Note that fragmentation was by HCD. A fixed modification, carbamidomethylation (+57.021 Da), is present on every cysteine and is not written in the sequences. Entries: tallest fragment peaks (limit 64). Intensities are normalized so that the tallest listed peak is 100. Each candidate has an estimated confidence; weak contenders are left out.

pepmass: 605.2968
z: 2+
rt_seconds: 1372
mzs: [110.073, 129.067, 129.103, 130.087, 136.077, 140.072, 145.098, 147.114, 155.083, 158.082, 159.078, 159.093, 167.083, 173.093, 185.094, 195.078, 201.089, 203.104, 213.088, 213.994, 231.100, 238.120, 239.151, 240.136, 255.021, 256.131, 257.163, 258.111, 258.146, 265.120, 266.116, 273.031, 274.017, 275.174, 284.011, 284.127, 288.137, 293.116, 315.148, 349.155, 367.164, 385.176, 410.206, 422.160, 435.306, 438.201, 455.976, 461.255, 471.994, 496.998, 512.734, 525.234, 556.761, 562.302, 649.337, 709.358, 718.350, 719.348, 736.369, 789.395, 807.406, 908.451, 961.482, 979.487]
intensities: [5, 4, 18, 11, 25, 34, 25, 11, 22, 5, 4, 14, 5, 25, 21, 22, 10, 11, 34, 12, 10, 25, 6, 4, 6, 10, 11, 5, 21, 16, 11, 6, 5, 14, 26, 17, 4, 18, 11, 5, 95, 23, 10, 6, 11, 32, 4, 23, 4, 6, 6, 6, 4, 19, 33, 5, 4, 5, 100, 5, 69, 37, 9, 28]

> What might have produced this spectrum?
ETATASSTWQK [confident, 99%]

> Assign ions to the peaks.
y1 (147.114), y2 (275.174), y3 (461.255), y4 (562.302), y5 (649.337), y6 (736.369), y7 (807.406), y8 (908.451), y9 (979.487), b2 (231.100), y1-H2O (129.103), y1-NH3 (130.087), y2-H2O (257.163), y2-NH3 (258.146), y6-NH3 (719.348), y7-H2O (789.395), y9-H2O (961.482), b2-H2O (213.088), b3-H2O (284.127), b4-H2O (385.176), a2 (203.104), internal-TA-CO (145.098), internal-TA-H2O (155.083), internal-AS (159.078), internal-TA (173.093), internal-TW (288.137), internal-WQ (315.148), imm W (159.093)

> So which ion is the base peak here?
The ion at m/z 736.369 is y6, corresponding to the last 6 residues (SSTWQK), charge 1+.

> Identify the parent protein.
Nuclear receptor-binding factor 2 (NRBF2, Q96F24), residues 235 to 245.

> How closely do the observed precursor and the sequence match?
A theoretical m/z of 605.2909 puts the error at +9.7 ppm.

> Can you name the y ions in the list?
y1, y2, y3, y4, y5, y6, y7, y8 and y9.